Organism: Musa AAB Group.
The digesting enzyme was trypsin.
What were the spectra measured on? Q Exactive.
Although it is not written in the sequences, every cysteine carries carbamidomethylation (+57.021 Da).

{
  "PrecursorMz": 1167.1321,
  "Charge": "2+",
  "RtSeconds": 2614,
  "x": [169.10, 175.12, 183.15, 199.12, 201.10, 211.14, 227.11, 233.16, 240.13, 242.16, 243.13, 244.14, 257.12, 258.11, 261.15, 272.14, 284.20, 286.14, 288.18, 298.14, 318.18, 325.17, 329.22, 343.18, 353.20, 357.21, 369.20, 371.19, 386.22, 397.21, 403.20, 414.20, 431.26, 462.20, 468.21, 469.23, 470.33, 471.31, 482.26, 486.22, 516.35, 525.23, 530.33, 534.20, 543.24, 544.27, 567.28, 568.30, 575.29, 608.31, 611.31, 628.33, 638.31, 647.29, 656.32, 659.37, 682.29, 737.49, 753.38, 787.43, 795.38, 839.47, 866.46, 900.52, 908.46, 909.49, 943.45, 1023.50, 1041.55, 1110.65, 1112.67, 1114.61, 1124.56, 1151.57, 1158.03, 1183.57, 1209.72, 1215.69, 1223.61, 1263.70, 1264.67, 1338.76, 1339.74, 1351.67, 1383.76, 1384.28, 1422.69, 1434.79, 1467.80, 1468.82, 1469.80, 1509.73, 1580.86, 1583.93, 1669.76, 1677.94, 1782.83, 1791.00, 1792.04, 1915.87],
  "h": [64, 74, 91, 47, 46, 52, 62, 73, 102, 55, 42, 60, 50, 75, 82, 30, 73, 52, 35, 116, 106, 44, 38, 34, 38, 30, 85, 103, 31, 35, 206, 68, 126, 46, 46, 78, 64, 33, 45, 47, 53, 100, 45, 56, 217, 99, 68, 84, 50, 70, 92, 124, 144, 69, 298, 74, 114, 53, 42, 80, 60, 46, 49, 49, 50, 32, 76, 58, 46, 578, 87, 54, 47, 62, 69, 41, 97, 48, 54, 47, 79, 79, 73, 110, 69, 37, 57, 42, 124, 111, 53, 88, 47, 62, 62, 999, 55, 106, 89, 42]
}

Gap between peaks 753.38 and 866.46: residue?
Observed 113.08, residue mass 113.08, matched to leucine or isoleucine (L/I).

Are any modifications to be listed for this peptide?
No reportable modification.

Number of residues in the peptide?
21 residues in total.

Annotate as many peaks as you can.
* 175.12 = y1
* 530.33 = y4
* 659.37 = y5
* 787.43 = y6
* 900.52 = y7
* 1110.65 = y9
* 1209.72 = y10
* 1338.76 = y11
* 1467.80 = y12
* 1580.86 = y13
* 1677.94 = y14
* 839.47 = y14^2+
* 1791.00 = y15
* 286.14 = b3
* 414.20 = b5
* 543.24 = b6
* 656.32 = b7
* 753.38 = b8
* 866.46 = b9
* 1124.56 = b11
* 1223.61 = b12
* 525.23 = b6-18
* 638.31 = b7-18
* 628.33 = a7
* 211.14 = internal LP
* 243.13 = internal EL
* 258.11 = internal QE
* 469.23 = internal PIEE
* 568.30 = internal PIEEV

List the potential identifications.
#1 GDLGAELPIEEVPLLQEEIIR | very strong, 99%

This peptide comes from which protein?
Pyruvate kinase (GSMUA_28350.1, A0A8D7FL24, Musa acuminata), residues 353 to 373 (other genes whose proteins hold it: 2).

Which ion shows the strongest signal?
It is y14 at m/z 1677.94: the last 14 residues (PIEEVPLLQEEIIR), charge 1+.

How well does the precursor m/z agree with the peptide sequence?
Using the theoretical m/z of 1167.1336, one obtains an error of -1.3 ppm.

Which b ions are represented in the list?
b3, b5, b6, b7, b8, b9, b11 and b12.